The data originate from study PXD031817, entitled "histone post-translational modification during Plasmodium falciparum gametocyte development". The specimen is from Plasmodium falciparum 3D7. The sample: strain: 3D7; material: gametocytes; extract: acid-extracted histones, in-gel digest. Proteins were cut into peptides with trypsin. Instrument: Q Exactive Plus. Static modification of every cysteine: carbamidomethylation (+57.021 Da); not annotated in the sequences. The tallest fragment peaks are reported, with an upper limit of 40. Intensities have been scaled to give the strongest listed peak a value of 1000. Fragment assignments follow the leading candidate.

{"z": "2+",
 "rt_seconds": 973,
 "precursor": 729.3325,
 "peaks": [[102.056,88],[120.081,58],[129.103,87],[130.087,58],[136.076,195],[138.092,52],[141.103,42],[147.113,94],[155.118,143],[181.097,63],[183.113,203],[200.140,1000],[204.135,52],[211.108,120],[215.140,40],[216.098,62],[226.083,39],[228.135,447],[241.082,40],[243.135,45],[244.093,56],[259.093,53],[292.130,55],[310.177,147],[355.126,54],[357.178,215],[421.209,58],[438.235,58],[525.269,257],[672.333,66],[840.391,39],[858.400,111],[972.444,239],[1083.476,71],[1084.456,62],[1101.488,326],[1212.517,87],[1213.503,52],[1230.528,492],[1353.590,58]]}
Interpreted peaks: 102.056 imm(E); 120.081 imm(F); 129.103 y1-H2O; 130.087 y1-NH3; 136.076 imm(Y); 147.113 y1; 200.140 a2; 211.108 b2-NH3; 215.140 internal LE-CO; 216.098 internal SQ; 226.083 internal EN-H2O; 228.135 b2; 241.082 internal EE-H2O; 243.135 internal LE; 244.093 internal EN; 259.093 internal EE; 292.130 internal QY; 310.177 y2; 357.178 b3; 421.209 y3-NH3; 438.235 y3; 525.269 y4; 672.333 y5; 840.391 y7-H2O; 858.400 y7; 972.444 y8; 1083.476 y9-H2O; 1084.456 y9-NH3; 1101.488 y9; 1212.517 y10-H2O; 1213.503 y10-NH3; 1230.528 y10
Potential peptides:
1) NLEENEGFSQYK [high]
Mods: none
Chemical formula: C63H92N16O24
Precursor error: +2.3 ppm
Matched intensity: 88%
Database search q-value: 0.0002
From protein: Uncharacterized protein (PF3D7_0608600, C6KST4)
Position in protein: 128-139
Neutral mass: 1456.650 Da
Order not shown by the fragments: N1-L2, E6-G7